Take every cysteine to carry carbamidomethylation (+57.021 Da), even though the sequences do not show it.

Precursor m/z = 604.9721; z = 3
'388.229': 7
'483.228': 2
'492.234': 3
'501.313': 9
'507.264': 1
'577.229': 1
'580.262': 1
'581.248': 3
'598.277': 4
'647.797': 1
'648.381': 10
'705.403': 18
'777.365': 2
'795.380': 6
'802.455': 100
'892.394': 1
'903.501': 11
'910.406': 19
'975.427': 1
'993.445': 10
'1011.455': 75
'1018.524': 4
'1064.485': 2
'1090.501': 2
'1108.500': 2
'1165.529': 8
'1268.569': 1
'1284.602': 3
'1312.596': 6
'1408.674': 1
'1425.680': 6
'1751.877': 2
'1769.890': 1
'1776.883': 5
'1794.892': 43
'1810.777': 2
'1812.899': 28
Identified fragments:
y3	388.23
y4	501.31
internal SCK[+86.0368]D	577.23
b5	581.25
b11-H2O(2+)	647.80
y5	648.38
y6	705.40
b6-H2O	777.37
b6	795.38
y7	802.46
b7-H2O	892.39
y8	903.50
b7	910.41
b8-H2O	993.45
b8	1011.46
y9	1018.52
b9-H2O	1090.50
b9	1108.50
b10	1165.53
a11	1284.60
b11	1312.60
b12	1425.68
p	1812.90
Candidate peptides:
* HPVSCK[+86.0368]DTPGFIVNR 0.90
Elemental formula: C79H125N23O24S; Precursor mass error: -2.4 ppm; Intensity explained: 83%; Bonds covered: 8 of 14; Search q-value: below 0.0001; Protein: Hydroxyacyl-coenzyme A dehydrogenase, mitochondrial (Hadh, Q61425); Species: Mus musculus; Order not shown by the fragments: H1-C5, V13-R15

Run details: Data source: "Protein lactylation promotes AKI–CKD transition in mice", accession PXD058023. The sample was sourced from Mus musculus. Proteolysis: trypsin. Analysis was carried out on timsTOF Pro. Where isotope peaks gave a fragment's charge, it was converted to its singly charged m/z.